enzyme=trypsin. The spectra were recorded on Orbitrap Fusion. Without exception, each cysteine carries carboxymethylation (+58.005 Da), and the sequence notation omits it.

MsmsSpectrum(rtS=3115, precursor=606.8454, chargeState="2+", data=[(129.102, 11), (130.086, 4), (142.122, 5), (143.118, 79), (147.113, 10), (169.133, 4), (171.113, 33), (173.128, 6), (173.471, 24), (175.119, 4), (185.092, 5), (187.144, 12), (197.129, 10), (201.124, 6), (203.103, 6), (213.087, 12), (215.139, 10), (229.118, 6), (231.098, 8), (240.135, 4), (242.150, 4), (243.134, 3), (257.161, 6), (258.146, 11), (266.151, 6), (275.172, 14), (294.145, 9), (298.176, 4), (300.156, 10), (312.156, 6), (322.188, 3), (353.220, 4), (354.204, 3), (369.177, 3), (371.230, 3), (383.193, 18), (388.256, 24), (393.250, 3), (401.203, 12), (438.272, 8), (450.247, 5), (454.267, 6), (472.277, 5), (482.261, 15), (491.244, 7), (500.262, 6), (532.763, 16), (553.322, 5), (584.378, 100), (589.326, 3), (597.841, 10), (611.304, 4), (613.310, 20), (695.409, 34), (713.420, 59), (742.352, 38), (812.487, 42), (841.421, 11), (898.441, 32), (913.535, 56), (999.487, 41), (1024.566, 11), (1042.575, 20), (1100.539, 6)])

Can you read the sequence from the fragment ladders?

The precursor at m/z 606.8454, charge 2+, has a neutral mass of 1211.676 Da.

y series, read from the C-terminus, beginning at water plus a proton (19.018):
y1 147.113: +128.095 = K
y2 275.172: +128.059 = Q
y3 388.256: +113.084 = L/I
y5 584.378: +196.122 = a mass that would fit P + V
y6 713.420: +129.042 = E
y7 812.487: +99.067 = V
y8 913.535: +101.048 = T
y9 1042.575: +129.040 = E
The last y ion falls 170.11 short of MH+, which corresponds to a mass that would fit A + V, or G + L/I

b ions: N-terminus first, starting mass one proton (1.007):
b2 171.113: +170.106 = a mass that would fit A + V, or G + L/I
b3 300.156: +129.043 = E
b4 401.203: +101.047 = T

Sequence with mass gaps: <170.106>ETVE<196.122>LQK. L stands for leucine or isoleucine, which have the same mass.

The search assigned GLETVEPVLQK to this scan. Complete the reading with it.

Gap 170.106 -> GL (170.106)
Gap 196.122 -> PV (196.121)
Total: 1211.676 Da calculated, 1211.676 Da from the precursor.

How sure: 0.99
Marked peaks:
| m/z | ion |
|---|---|
| 129.102 | y1-H2O |
| 130.086 | y1-NH3 |
| 143.118 | a2 |
| 147.113 | y1 |
| 169.133 | internal PV-CO |
| 171.113 | b2 |
| 173.128 | internal TV-CO |
| 197.129 | internal PV |
| 201.124 | internal TV |
| 203.103 | internal ET-CO |
| 213.087 | internal ET-H2O |
| 215.139 | internal LE-CO |
| 229.118 | internal VE |
| 231.098 | internal ET |
| 242.150 | internal LQ |
| 243.134 | internal LE |
| 257.161 | y2-H2O |
| 258.146 | y2-NH3 |
| 275.172 | y2 |
| 300.156 | b3 |
| 371.230 | y3-NH3 |
| 383.193 | b4-H2O |
| 388.256 | y3 |
| 401.203 | b4 |
| 438.272 | internal PVLQ |
| 482.261 | b5-H2O |
| 584.378 | y5 |
| 597.841 | precursor-H2O^2 |
| 611.304 | b6-H2O |
| 695.409 | y6-H2O |
| 713.420 | y6 |
| 812.487 | y7 |
| 913.535 | y8 |
| 1024.566 | y9-H2O |
| 1042.575 | y9 |